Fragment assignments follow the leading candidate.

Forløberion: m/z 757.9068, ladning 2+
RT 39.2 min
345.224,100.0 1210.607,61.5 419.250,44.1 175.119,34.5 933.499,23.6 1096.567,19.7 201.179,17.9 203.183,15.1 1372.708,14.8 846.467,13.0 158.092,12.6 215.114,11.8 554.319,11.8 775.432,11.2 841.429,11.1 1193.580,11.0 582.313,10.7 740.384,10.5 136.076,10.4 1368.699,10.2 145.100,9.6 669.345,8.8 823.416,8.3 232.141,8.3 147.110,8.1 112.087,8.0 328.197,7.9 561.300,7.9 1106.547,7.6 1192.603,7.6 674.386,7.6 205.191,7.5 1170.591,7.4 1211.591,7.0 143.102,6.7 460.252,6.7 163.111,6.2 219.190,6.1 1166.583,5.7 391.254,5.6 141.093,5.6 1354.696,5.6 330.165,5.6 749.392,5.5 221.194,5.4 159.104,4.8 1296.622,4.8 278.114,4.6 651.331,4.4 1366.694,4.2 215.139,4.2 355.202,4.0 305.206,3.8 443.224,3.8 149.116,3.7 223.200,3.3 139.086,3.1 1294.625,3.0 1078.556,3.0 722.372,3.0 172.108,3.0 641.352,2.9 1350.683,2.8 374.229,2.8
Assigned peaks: 175.119 y1 +R, 232.141 y2 +G, 345.224 y3 +L, 460.252 y4 +D, 561.300 y5 +T, 674.386 y6 +L, 775.432 y7 +T, 846.467 y8 +A, 933.499 y9 +S, 1096.567 y10 +Y, 419.250 b1 +[+304.2054]-N, 582.313 b2 +Y, 669.345 b3 +S, 740.384 b4 +A, 841.429 b5 +T, 1170.591 b8 +LTD, 158.092 y1-NH3, 215.114 y2-NH3, 328.197 y3-NH3, 443.224 y4-NH3, 1078.556 y10-H2O, 651.331 b3-H2O, 722.372 b4-H2O, 823.416 b5-H2O, 391.254 a1, 554.319 a2, 641.352 a3, 749.392 prec-NH3++, 215.139 TL internal, 330.165 LTD internal, 112.087 imm(R-NH3), 136.076 imm(Y)
Match: [+304.2054]-NYSATLTDLGR (confidence 99%)
Mods: an iTRAQ 8-plex tag on the N-terminus
Precursor mass error: -3.5 ppm
Intensity explained: 62%
Bond coverage: 10 of 10
Observed mass: 1513.799 Da
Stretches of unproven order: none

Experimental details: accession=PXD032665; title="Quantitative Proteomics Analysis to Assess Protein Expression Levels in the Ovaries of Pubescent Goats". Origin (species): Capra hircus. Recorded for this sample: strain: Anhui white goat; material: ovary; itraq mix: prepubertal and pubertal ovaries. Protease: trypsin. The experiment used Q Exactive HF as its mass spectrometer.